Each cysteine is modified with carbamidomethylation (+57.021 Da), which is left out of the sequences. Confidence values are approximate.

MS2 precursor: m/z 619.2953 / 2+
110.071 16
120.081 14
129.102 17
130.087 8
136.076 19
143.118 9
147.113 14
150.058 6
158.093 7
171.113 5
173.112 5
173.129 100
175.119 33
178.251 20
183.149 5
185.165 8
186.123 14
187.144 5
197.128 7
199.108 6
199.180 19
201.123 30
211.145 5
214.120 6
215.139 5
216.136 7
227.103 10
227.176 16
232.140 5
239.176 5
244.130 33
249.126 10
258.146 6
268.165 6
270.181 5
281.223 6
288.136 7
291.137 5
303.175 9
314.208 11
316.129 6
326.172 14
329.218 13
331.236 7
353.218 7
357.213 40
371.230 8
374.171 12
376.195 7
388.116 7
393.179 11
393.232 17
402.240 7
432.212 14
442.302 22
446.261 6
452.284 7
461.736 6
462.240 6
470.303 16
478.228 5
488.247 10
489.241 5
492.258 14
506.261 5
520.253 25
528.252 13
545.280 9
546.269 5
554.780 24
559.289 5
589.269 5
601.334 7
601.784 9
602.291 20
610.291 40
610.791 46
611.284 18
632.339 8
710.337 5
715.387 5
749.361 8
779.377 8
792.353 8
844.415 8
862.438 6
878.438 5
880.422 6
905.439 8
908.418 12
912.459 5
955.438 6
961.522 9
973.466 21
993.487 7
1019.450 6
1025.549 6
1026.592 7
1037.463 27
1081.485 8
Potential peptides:
  TVEEM(ox)WDAIK [99%]
Modifications: oxidation on M5
Precursor error: +5.2 ppm
Bonds covered: 7 of 9
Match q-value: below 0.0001
Neutral mass: 1236.576 Da
Residues the ladder does not order: T1-V2, A8-I9
Annotation:
173.129  a2
610.791  prec-H2O²⁺ 13C
610.291  prec-H2O²⁺
201.123  b2
1037.463  y8
973.466  y8-CH4SO
129.102  y1-H2O
147.113  y1
908.418  y7
314.208  y3-NH3
632.339  y5
130.087  y1-NH3
779.377  y6
844.415  y7-CH4SO
331.236  y3
446.261  y4
1019.450  y8-H2O

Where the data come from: Sample: Moorella thermoacetica ATCC 39073. The sample: strain: ATCC 39073. Proteolysis was carried out with trypsin. Tandem mass spectra were obtained on Orbitrap Fusion Lumos by means of HCD fragmentation.